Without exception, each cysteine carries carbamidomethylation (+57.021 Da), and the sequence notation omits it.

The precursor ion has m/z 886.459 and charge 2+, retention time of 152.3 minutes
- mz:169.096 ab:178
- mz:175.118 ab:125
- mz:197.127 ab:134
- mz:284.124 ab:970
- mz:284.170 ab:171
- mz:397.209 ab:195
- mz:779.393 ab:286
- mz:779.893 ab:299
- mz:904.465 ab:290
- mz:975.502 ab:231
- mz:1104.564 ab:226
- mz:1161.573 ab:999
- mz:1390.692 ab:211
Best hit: LTPADLGEASEALSLER 90%
PTMs: none; Share of listed intensity explained: 91%; Bond coverage: 6 of 16; Precursor neutral mass: 1770.903 Da
Peak annotations:
y11 1161.573
PAD internal 284.124
y15²⁺ 13C 779.893
y8 904.465
y15²⁺ 779.393
y9 975.502
y10 1104.564
PADL internal 397.209
PA internal 169.096
b2-H2O 197.127
y1 175.118

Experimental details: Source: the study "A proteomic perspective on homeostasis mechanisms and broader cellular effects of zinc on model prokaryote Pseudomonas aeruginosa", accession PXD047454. Species sampled: Pseudomonas aeruginosa PAO1. Proteomic study of how zinc availability affects Pseudomonas aeruginosa, comparing cultures grown in M9 minimal medium with or without 14.2 µM added Zn2+. Strain MPAO1 and a cntM knockout unable to make the zinc-complexing metabolite pseudopaline were used, with biological triplicates analysed by both DDA and DIA. Recorded for this sample: material: cells; medium: M9 minimal medium; time: 16 h (mid-log phase). The digesting enzyme was trypsin. These spectra were measured on Q Exactive.